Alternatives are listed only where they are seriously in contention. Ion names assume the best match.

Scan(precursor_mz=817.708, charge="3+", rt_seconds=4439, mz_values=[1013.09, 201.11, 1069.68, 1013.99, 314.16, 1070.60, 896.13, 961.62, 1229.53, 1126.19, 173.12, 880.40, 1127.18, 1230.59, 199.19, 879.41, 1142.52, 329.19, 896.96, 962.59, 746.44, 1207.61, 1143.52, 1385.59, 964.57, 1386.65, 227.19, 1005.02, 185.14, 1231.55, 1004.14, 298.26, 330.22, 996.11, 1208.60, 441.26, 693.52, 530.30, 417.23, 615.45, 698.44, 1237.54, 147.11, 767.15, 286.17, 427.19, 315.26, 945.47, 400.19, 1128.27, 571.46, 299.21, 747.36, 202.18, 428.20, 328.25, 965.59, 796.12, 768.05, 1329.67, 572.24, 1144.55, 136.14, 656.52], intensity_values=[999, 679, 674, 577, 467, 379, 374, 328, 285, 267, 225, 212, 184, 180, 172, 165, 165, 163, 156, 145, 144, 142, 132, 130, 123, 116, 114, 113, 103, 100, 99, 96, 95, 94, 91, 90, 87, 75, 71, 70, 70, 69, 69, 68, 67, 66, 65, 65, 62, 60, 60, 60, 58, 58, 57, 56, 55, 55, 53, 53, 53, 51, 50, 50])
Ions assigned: 136.14: immonium Y, 147.11: y1, 173.12: a2, 201.11: b2, 286.17: a3, 314.16: b3, 427.19: b4, 441.26: y3, 530.30: b5, 615.45: y10 2+, 693.52: y12 2+, 698.44: y5, 767.15: y13 2+, 896.13: y16 2+, 961.62: y17 2+, 1004.14: y18-H2O 2+, 1013.09: y18 2+, 1069.68: y19 2+, 1126.19: y20 2+, 1142.52: y9, 1143.52: y9 iso1, 1229.53: y10, 1230.59: y10 iso1, 1385.59: y12, 1386.65: y12 iso1
Candidate sequences:
- AEILCMGNSFGVSPTMDKEYMK 0.99
Mods: none
Molecular formula: C105H167N25O34S4
Calculated monoisotopic mass: 2450.0990 Da
Cleavages seen: 12 of 21
From protein: Rap guanine nucleotide exchange factor 2 (Rapgef2, Q8CHG7)
Organism: Mus musculus
Order taken from the database: A1-E2, G7-S9, G11-V12, P14-D17, K18-E19, Y20-M21

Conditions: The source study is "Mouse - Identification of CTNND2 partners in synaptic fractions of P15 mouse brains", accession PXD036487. The sample was taken from Mus musculus. Experimental condition: strain: Swiss; material: brain synaptic membrane fraction; time: postnatal day 15. Proteins were proteolysed with trypsin. Instrument: Orbitrap Fusion; fragmentation: HCD. Fragment tolerance: 0.5 m/z.